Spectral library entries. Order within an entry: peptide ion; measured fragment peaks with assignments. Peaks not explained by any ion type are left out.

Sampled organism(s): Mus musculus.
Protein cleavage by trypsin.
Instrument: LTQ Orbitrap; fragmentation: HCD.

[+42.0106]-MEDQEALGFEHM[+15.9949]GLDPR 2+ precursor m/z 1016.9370
[110.070,27] Imm-H
[146.063,40] a1
[158.092,24] y1-NH3
[174.058,73] b1
[175.119,190] y1
[217.082,17] int ED-CO
[227.066,58] int ED-H2O
[244.093,37] int DQ
[245.076,55] int ED
[254.161,36] y2-H2O
[255.144,68] y2-NH3
[258.109,40] int QE
[267.108,25] int EH
[272.172,999] y2
[303.101,51] b2
[329.145,19] int QEA
[355.122,48] int EDQ-H2O
[373.135,85] int EDQ
[418.128,33] b3
[471.198,19] int GFEH
[502.177,15] int EDQE
[546.189,37] b4
[675.230,84] b5
[777.403,28] y7-CH4SO
[1110.540,36] y10-CH4SO
[1223.625,16] y11-CH4SO
How sure: high

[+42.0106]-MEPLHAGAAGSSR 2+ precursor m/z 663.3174
[110.071,354] Imm-H
[146.062,106] a1
[158.091,84] y1-NH3
[174.058,143] b1
[175.119,350] y1
[183.148,111] int PL-CO
[209.102,134] int HA
[211.144,60] int PL
[303.101,154] b2
[322.187,115] int LHA
[348.201,95] int PLH
[389.176,59] y4-NH3
[400.154,100] b3
[407.201,446] y9^2+
[477.242,84] y5
[512.271,140] y11^2+
[548.276,80] y6
[605.301,619] y7
[650.297,108] b5
[658.331,64] y8-H2O
[659.317,72] y8-NH3
[676.338,999] y8
[813.397,418] y9
[926.487,164] y10
[1023.533,313] y11
[1152.585,65] y12
How sure: high

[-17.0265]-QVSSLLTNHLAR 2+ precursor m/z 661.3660
[110.070,149] Imm-H
[158.091,64] y1-NH3
[173.128,62] int SL-CO
[175.119,558] y1
[183.112,113] a2
[197.127,76] int LT-H2O
[201.122,88] int SL
[211.107,77] b2
[215.139,65] int LT
[246.156,181] y2
[251.151,71] int HL
[270.145,79] a3
[288.153,68] int SSL
[298.142,151] b3
[356.197,87] y6^2+
[357.174,70] a4
[359.241,165] y3
[367.160,381] b4-H2O
[385.169,130] b4
[412.740,60] y7^2+
[480.248,138] b5-H2O
[496.299,241] y4
[498.258,93] b5
[610.347,286] y5
[611.339,101] b6
[693.375,64] y6-H2O
[694.370,162] b7-H2O
[711.390,999] y6
[712.384,138] b7
[806.463,77] y7-H2O
[807.452,67] y7-NH3
[824.473,996] y7
[937.553,274] y8
[1024.588,75] y9
[1111.623,80] y10
How sure: high